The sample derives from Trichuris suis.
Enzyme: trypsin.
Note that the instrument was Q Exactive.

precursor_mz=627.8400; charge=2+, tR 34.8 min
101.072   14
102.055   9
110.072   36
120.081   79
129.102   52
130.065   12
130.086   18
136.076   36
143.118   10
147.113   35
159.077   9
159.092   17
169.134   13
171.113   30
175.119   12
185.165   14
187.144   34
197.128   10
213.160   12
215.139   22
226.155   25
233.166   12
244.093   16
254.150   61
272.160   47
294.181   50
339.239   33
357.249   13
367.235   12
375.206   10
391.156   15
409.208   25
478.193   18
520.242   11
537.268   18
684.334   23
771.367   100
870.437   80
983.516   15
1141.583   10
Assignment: LGTLVSFQDFK
Confidence: 99%
Modifications: none
Molecular formula: C59H91N13O17
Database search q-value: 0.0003
Taxon: Trichuris suis
Residues whose order the peaks leave open: none
Assigned peaks: {"immonium Q": 101.07, "immonium F": 120.08, "y1-H2O": 129.10, "y1-NH3": 130.09, "a2": 143.12, "y1": 147.11, "internal-GT": 159.08, "b2": 171.11, "internal-LV-CO": 185.17, "internal-TL-CO": 187.14, "internal-TL-H2O": 197.13, "internal-LV": 213.16, "internal-TL": 215.14, "internal-QD": 244.09, "b3-H2O": 254.15, "b3": 272.16, "y2": 294.18, "b4-H2O": 367.24, "y3": 409.21, "internal-SFQD": 478.19, "y4-NH3": 520.24, "y4": 537.27, "y5": 684.33, "y6": 771.37, "y7": 870.44, "y8": 983.52, "y10": 1141.58}